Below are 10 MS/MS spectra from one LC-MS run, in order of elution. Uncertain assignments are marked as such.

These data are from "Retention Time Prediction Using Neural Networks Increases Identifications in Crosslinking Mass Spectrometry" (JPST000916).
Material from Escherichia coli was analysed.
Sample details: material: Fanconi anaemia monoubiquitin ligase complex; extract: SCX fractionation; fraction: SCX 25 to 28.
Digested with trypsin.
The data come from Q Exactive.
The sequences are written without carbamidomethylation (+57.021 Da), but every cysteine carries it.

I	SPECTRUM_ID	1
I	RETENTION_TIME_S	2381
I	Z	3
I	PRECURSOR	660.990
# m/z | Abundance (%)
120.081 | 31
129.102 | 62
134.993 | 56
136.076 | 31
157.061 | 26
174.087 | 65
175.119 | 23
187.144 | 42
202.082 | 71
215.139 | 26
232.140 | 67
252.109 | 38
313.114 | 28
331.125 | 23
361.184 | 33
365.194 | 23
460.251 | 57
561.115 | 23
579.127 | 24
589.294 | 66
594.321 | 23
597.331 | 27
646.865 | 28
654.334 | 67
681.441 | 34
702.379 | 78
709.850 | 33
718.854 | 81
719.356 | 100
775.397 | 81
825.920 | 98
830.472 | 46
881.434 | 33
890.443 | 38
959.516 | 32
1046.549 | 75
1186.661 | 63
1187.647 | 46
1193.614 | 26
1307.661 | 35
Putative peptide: NSETLENFSEKLEVEGR [firm]
Modifications: none | Elemental formula: C83H133N23O33 | Taxon: Escherichia coli | Observed mass: 1979.948 Da
Peaks accounted for: 175.119 [y1] | 232.140 [y2] | 361.184 [y3] | 460.251 [y4] | 589.294 [y5] | 702.379 [y6] | 830.472 [y7] | 959.516 [y8] | 1046.549 [y9] | 1193.614 [y10] | 1307.661 [y11] | 654.334 [y11^2] | 718.854 [y12^2] | 775.397 [y13^2] | 825.920 [y14^2] | 890.443 [y15^2] | 202.082 [b2] | 331.125 [b3] | 709.850 [y12-18^2] | 881.434 [y15-18^2] | 313.114 [b3-18] | 174.087 [a2] | 187.144 [TL-28 internal] | 215.139 [TL internal] | 120.081 [immonium F] | 719.356 [y12^2 isotope]

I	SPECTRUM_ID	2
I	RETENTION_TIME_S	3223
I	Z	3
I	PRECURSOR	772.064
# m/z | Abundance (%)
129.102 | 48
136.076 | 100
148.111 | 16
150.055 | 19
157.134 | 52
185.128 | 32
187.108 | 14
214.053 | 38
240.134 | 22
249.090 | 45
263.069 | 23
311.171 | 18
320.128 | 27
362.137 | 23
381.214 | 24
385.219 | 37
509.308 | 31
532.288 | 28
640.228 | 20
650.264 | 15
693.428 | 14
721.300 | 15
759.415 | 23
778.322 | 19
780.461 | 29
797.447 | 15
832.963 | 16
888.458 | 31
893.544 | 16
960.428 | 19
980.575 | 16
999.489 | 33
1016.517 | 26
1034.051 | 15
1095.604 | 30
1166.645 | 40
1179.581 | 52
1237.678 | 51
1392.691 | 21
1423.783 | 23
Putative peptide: TM(+15.99)ACGIAGLSVAADSLSAIKYAK [firm]
Modifications: oxidation on M2 | Elemental formula: C99H168N26O33S2 | Taxon: Escherichia coli | Observed mass: 2313.170 Da
Peaks accounted for: 381.214 [y3] | 509.308 [y4] | 693.428 [y6] | 780.461 [y7] | 893.544 [y8] | 980.575 [y9] | 1095.604 [y10] | 1166.645 [y11] | 1237.678 [y12] | 1423.783 [y14] | 797.447 [y16^2] | 832.963 [y17^2] | 249.090 [b2] | 320.128 [b3] | 650.264 [b6] | 721.300 [b7] | 778.322 [b8] | 129.102 [y1-18] | 960.428 [b10-18] | 187.108 [SV internal] | 136.076 [immonium Y]
Apparently also in the isolation window: ALYDM(+15.99)VDVNVYQENIFHTK (3+, m/z 772.37): 185.128 [b2] | 385.219 [y3] | 532.288 [y4] | 759.415 [y6] | 888.458 [y7] | 1016.517 [y8] | 1179.581 [y9] | 1392.691 [y11]

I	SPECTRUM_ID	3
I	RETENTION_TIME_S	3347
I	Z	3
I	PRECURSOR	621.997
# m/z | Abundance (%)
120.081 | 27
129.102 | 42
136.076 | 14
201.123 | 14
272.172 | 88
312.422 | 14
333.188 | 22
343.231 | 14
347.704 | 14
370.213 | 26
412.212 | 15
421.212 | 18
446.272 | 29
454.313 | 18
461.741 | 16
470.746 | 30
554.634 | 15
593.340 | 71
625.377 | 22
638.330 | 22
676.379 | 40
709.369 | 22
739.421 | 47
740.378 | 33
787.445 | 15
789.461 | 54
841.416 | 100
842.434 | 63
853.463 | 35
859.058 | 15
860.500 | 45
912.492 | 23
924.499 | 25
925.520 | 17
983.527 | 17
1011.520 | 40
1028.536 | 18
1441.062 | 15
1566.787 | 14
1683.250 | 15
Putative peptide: ELREQANVALM(+15.99)FLTGR [good]
Modifications: oxidation on M11 | Elemental formula: C80H134N24O25S | Taxon: Escherichia coli | Observed mass: 1862.969 Da
Peaks accounted for: 333.188 [y3] | 446.272 [y4] | 593.340 [y5] | 740.378 [y6] | 853.463 [y7] | 924.499 [y8] | 841.416 [b7] | 421.212 [b7^2] | 470.746 [b8^2] | 1011.520 [b9] | 676.379 [y6-64] | 789.461 [y7-64] | 860.500 [y8-64] | 638.330 [b5-18] | 709.369 [b6-18] | 461.741 [b8-18^2] | 983.527 [a9] | 120.081 [immonium F]

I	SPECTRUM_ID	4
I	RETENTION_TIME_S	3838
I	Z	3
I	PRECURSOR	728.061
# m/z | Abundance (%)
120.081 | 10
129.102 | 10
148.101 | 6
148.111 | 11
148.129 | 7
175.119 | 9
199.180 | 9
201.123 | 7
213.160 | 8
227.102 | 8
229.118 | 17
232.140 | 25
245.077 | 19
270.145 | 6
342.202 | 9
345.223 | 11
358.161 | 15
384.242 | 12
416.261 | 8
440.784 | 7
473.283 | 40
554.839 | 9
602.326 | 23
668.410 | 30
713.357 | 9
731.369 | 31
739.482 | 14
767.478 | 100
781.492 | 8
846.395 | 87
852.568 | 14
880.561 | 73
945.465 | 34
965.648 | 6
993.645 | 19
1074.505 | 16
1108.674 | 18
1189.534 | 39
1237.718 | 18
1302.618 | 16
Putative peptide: VGREILVIIDEVDEEGAIGR [firm]
Modifications: none | Elemental formula: C94H160N26O33 | Taxon: Escherichia coli | Observed mass: 2181.161 Da
Peaks accounted for: 175.119 [y1] | 232.140 [y2] | 345.223 [y3] | 416.261 [y4] | 473.283 [y5] | 602.326 [y6] | 731.369 [y7] | 846.395 [y8] | 945.465 [y9] | 1074.505 [y10] | 1189.534 [y11] | 1302.618 [y12] | 668.410 [b6] | 767.478 [b7] | 384.242 [b7^2] | 880.561 [b8] | 440.784 [b8^2] | 993.645 [b9] | 1108.674 [b10] | 554.839 [b10^2] | 1237.718 [b11] | 713.357 [y7-18] | 129.102 [a2] | 739.482 [a7] | 852.568 [a8] | 965.648 [a9] | 201.123 [ID-28 internal] | 213.160 [LV internal] | 229.118 [ID internal] | 245.077 [DE internal] | 342.202 [IID internal] | 358.161 [IDE internal]

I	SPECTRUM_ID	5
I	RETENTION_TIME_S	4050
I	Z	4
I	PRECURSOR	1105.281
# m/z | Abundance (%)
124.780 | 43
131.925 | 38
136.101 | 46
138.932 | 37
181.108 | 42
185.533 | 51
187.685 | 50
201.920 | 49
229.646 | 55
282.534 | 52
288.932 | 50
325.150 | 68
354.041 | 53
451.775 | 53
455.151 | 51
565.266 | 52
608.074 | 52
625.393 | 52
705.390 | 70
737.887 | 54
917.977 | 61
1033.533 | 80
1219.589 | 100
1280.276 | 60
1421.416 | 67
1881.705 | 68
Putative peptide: QVDPAALTVHYVTALGTDSFSQQM(+15.99)LDAWHGENVDTSLTQR [tentative]
Observed mass: 4417.095 Da
Peaks accounted for: 705.390 [y6] | 1033.533 [y9] | 1219.589 [y11] | 325.150 [b3-18] | 565.266 [b6-17] | 917.977 [b18-18^2]

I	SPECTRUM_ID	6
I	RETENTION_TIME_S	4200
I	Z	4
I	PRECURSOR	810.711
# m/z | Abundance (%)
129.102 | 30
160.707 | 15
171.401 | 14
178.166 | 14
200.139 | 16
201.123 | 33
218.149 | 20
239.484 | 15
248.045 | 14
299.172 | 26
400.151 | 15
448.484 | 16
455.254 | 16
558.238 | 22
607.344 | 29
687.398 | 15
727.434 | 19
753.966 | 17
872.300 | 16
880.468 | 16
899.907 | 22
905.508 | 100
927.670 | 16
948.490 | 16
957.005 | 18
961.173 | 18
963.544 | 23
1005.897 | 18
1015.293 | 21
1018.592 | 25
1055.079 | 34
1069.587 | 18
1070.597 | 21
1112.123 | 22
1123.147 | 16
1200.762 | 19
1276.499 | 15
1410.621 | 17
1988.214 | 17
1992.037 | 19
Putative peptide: LSDLAKVEGGVVDLNTLKAANIIGIQIEFAK [good]
Modifications: none | Elemental formula: C146H247N37O45 | Taxon: Escherichia coli | Observed mass: 3238.815 Da
Peaks accounted for: 218.149 [y2] | 607.344 [y5] | 905.508 [y8] | 1018.592 [y9] | 201.123 [b2] | 727.434 [b7] | 1069.587 [b11] | 1055.079 [b21^2] | 129.102 [y1-18] | 200.139 [y2-18] | 299.172 [ANI internal] | 1070.597 [b11 isotope]

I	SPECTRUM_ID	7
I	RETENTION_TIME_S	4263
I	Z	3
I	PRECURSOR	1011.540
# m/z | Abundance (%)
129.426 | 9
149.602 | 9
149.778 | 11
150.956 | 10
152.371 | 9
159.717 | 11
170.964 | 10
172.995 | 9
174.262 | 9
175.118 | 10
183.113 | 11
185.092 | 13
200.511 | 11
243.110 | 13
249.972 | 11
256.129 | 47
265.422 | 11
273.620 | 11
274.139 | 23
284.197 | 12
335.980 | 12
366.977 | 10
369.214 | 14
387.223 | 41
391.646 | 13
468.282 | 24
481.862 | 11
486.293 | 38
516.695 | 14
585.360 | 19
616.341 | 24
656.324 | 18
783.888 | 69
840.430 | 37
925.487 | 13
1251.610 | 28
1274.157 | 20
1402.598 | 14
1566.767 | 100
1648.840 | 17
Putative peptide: TTALVVIDLQEGILPFAGGPHTADEVVNR [good]
Modifications: none | Elemental formula: C135H218N36O43 | Taxon: Escherichia coli | Observed mass: 3031.598 Da
Peaks accounted for: 175.118 [y1] | 616.341 [y5] | 1251.610 [y12] | 1566.767 [y15] | 783.888 [y15^2] | 840.430 [y16^2] | 925.487 [y18^2] | 1274.157 [y24^2] | 274.139 [b3] | 387.223 [b4] | 486.293 [b5] | 585.360 [b6] | 185.092 [b2-18] | 256.129 [b3-18] | 369.214 [b4-18] | 468.282 [b5-18] | 284.197 [ALV internal]

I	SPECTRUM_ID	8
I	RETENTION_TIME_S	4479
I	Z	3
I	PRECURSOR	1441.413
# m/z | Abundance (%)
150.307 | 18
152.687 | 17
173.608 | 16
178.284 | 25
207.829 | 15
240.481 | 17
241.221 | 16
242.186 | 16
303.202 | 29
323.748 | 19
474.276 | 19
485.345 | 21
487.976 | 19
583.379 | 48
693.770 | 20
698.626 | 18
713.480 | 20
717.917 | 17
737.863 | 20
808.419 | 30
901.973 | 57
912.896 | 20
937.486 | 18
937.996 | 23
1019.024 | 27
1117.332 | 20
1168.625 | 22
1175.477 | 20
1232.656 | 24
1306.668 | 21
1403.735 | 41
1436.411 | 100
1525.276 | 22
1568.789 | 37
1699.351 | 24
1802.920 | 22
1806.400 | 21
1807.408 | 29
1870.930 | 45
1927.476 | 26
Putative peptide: DLIKIENTFLSEDQVDQLALYAPQATVNRIDNYEVVGK [tentative]
Observed mass: 4321.217 Da
Peaks accounted for: 303.202 [y3] | 808.419 [y7] | 1306.668 [y11] | 1802.920 [y16] | 901.973 [y16^2] | 937.486 [y17^2] | 1019.024 [y18^2] | 583.379 [b5] | 1403.735 [b12] | 1806.400 [b32-17^2] | 937.996 [y17^2 isotope]

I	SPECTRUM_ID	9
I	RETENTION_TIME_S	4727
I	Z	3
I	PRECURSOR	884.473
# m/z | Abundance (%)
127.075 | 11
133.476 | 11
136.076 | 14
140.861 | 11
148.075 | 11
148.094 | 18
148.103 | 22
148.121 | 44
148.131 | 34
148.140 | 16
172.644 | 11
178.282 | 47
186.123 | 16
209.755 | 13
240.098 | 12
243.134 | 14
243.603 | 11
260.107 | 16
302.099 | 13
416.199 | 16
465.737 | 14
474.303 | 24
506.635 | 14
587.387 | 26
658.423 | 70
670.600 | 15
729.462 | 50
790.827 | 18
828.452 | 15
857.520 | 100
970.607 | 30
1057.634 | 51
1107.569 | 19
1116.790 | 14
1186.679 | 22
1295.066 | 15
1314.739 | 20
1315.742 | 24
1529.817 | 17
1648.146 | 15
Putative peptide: GKLTYTGSLGEVMQESIQAALTVVR [good]
Modifications: none | Elemental formula: C115H195N31O38S | Taxon: Escherichia coli | Observed mass: 2650.397 Da
Peaks accounted for: 474.303 [y4] | 587.387 [y5] | 658.423 [y6] | 729.462 [y7] | 857.520 [y8] | 970.607 [y9] | 1057.634 [y10] | 1186.679 [y11] | 1314.739 [y12] | 186.123 [b2] | 1107.569 [b11] | 260.107 [MQ internal] | 136.076 [immonium Y] | 1315.742 [y12 isotope]

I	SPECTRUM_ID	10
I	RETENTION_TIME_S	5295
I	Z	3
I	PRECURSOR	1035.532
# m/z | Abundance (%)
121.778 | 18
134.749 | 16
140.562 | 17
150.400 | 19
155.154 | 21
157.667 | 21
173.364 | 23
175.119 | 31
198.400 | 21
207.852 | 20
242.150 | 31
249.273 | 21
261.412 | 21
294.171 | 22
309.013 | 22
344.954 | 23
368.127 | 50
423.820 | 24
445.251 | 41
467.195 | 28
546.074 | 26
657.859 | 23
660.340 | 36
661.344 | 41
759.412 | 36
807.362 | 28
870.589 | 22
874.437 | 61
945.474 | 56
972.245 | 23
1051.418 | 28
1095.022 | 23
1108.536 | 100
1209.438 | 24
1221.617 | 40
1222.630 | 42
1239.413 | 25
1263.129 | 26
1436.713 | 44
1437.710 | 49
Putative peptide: GYM(+15.99)VGPNGPVNLQIIVSQLYADVSQGNVR [good]
Modifications: oxidation on M3 | Elemental formula: C136H218N38O43S | Taxon: Escherichia coli | Observed mass: 3103.574 Da
Peaks accounted for: 175.119 [y1] | 445.251 [y4] | 660.340 [y6] | 759.412 [y7] | 874.437 [y8] | 945.474 [y9] | 1108.536 [y10] | 1221.617 [y11] | 1436.713 [y13] | 368.127 [b3] | 467.195 [b4] | 242.150 [LQ internal] | 1222.630 [y11 isotope] | 1437.710 [y13 isotope]